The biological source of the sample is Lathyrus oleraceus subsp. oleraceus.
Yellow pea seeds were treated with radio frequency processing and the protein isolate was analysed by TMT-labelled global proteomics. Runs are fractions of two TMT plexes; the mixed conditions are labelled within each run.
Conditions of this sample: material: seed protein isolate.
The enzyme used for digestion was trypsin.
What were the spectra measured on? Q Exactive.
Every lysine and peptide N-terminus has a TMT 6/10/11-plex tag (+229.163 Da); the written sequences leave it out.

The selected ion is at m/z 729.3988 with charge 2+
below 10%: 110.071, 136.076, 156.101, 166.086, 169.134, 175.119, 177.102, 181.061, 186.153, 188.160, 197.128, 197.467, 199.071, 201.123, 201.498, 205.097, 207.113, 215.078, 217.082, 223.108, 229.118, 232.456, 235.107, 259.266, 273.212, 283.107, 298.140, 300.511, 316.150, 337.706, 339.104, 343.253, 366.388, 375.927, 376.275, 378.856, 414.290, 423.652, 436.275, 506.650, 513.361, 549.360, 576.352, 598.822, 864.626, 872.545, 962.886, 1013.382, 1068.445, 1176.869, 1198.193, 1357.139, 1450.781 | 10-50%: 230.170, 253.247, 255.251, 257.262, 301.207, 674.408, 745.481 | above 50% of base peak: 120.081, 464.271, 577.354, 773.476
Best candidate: AYLPVVESFGF, very high, 99%
Mods: only the fixed ones
Elemental formula: C69[13C]4H105N12[15N]O18
Bond coverage: 8 of 10
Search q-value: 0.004
From protein: Pre-tRNA nuclear export protein (KIW84_061329, A0A9D4W256)
Protein positions: 771-781
Organism: Pisum sativum
Peptide ends: one end was not made by the enzyme
Residues the ladder does not order: E7-F9
Identified fragments:
* 166.09 = y1 +F
* 223.11 = y2 +G
* 301.21 = b1 +A
* 464.27 = b2 +Y
* 577.35 = b3 +L
* 674.41 = b4 +P
* 773.48 = b5 +V
* 872.55 = b6 +V
* 205.10 = y2-H2O
* 273.21 = a1
* 436.28 = a2
* 549.36 = a3
* 745.48 = a5
* 169.13 = internal PV-CO
* 197.13 = internal PV
* 199.07 = internal ES-H2O
* 201.12 = internal VE-CO
* 207.11 = internal SF-CO
* 217.08 = internal ES
* 229.12 = internal VE
* 235.11 = internal SF
* 298.14 = internal VES-H2O
* 316.15 = internal VES
* 120.08 = imm(F)
* 136.08 = imm(Y)
* 230.17 = cleaved tag